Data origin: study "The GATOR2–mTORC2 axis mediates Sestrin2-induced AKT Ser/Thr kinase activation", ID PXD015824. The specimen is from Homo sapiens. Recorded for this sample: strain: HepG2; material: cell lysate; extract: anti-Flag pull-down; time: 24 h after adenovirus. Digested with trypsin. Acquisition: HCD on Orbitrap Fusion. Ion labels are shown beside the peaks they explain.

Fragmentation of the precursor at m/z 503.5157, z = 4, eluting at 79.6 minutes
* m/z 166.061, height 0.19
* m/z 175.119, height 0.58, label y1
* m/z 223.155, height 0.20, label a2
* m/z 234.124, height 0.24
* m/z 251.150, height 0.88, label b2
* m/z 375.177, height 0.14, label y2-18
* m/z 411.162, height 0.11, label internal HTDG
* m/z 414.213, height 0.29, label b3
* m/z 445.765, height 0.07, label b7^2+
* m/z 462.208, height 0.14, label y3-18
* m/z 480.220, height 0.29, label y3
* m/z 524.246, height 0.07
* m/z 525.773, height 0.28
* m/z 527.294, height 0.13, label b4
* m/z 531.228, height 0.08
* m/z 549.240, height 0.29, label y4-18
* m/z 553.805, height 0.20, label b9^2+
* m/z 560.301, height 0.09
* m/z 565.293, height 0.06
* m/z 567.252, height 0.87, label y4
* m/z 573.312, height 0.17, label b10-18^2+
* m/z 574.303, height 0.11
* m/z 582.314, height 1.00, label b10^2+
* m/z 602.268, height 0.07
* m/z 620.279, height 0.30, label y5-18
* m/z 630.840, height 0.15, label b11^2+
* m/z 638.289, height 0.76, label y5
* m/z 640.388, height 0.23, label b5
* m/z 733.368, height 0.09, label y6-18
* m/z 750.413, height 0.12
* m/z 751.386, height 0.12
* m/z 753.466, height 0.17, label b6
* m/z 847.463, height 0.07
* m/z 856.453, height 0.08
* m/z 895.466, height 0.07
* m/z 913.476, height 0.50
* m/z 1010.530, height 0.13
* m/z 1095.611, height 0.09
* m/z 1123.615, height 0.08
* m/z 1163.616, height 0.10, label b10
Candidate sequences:
#1 LHYLLLHTDGPLASSW[+31.9898]R - probable, 90%
PTMs: dioxidation on W16; Elemental formula: C92H139N25O26; Monoisotopic mass: 2010.0323 Da; Precursor error: +0.7 ppm; Intensity explained: 74%; Species: Homo sapiens; Precursor neutral mass: 2010.034 Da